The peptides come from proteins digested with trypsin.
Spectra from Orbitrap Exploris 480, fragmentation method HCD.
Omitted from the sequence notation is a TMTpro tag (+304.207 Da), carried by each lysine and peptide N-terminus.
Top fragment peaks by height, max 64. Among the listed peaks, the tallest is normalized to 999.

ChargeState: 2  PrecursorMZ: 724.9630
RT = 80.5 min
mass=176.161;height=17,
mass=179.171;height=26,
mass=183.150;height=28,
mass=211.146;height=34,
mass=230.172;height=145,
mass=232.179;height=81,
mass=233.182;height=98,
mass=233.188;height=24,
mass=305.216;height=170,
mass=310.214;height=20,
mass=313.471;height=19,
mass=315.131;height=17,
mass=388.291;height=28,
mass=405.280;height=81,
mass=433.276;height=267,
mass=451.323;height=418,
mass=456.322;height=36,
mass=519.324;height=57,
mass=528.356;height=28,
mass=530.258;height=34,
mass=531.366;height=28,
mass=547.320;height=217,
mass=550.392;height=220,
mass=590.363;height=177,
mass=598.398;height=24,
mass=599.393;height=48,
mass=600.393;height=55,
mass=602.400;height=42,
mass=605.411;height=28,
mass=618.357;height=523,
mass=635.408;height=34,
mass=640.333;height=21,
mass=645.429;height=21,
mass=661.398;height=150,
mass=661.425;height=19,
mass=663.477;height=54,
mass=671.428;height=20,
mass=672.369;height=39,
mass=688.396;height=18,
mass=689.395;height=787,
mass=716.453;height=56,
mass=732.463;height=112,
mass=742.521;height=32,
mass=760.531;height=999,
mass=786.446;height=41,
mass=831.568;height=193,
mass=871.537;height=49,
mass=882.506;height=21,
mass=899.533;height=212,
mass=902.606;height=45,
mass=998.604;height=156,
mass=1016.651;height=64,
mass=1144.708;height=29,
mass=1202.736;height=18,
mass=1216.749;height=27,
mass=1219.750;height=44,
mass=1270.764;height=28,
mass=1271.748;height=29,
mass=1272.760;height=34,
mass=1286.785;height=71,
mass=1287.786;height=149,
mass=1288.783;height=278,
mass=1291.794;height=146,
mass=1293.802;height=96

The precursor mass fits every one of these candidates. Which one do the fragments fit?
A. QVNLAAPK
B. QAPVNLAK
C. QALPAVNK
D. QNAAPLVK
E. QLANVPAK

Choose D, QNAAPLVK. b and y ions that find a matching peak: 4 for A, 4 for B, 4 for C, 14 for D and 4 for E.

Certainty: 99%
Labelled peaks:
int. PL-CO: 183.150
int. PL: 211.146
tag ion: 305.216
int. PLV: 310.214
a1: 405.280
b1: 433.276
y1: 451.323
a2: 519.324
b2: 547.320
y2: 550.392
a3: 590.363
b3: 618.357
a4: 661.398
y3: 663.477
b4-NH3: 672.369
b4: 689.395
prec-NH3++: 716.453
y4-H2O: 742.521
y4: 760.531
b5: 786.446
y5: 831.568
a6: 871.537
b6-NH3: 882.506
b6: 899.533
y6: 902.606
b7: 998.604
y7: 1016.651